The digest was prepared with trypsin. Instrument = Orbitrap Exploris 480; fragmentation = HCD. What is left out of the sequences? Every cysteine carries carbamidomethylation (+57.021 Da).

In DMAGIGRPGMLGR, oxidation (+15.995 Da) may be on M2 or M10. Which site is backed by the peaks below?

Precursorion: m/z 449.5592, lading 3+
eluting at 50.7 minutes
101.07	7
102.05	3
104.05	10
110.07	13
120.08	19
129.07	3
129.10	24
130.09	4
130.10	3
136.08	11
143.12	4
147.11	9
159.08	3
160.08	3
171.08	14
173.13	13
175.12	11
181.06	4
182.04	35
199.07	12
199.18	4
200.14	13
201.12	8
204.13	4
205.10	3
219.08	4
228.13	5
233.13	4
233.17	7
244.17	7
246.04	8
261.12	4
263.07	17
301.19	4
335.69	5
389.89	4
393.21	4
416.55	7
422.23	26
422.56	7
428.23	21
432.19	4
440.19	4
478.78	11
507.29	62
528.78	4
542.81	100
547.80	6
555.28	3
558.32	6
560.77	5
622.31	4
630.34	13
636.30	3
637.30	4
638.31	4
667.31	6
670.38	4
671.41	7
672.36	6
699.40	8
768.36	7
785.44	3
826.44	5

The site of modification is M2; the peptide is DM[Oxidation]AGIGRPGMLGR. Localization to M2 is in line with y8²⁺ at 422.23, y10²⁺ at 507.29 and y11²⁺ at 542.81; localization to M10 is not.

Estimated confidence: near certain, 99%
Fragment annotation:
m/z 175.12: y1
m/z 630.34: y6
m/z 422.23: y8²⁺
m/z 478.78: y9²⁺
m/z 507.29: y10²⁺
m/z 542.81: y11²⁺
m/z 263.07: b2
m/z 826.44: y8-NH3
m/z 199.07: b2-CH4SO
m/z 428.23: parent-CH4SO³⁺
m/z 228.13: GIG internal
m/z 104.05: imm. M